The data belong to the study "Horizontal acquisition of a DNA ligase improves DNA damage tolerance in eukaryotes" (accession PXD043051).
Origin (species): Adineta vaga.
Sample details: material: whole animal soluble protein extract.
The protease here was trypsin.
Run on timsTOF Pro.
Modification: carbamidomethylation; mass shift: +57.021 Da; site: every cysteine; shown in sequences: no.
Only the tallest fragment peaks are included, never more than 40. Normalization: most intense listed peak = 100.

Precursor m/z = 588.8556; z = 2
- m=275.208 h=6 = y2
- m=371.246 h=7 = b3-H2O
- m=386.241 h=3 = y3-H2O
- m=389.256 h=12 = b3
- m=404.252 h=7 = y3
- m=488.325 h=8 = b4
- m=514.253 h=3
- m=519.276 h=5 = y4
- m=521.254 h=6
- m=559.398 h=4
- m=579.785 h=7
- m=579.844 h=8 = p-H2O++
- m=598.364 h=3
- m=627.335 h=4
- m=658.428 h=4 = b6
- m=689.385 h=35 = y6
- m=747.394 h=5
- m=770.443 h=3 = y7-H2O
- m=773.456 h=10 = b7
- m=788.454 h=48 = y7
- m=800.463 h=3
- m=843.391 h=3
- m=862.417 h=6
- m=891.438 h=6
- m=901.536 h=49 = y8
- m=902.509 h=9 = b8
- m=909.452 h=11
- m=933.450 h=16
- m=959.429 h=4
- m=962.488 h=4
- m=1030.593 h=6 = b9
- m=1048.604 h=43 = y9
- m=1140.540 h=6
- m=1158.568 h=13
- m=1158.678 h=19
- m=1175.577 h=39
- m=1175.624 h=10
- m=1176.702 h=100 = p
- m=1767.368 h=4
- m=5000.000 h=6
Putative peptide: KFIVVADEKK
Match probability: 99%
PTMs: none
Chemical formula: C55H93N13O15
Theoretical neutral mass: 1175.6914 Da
Matched intensity: 67%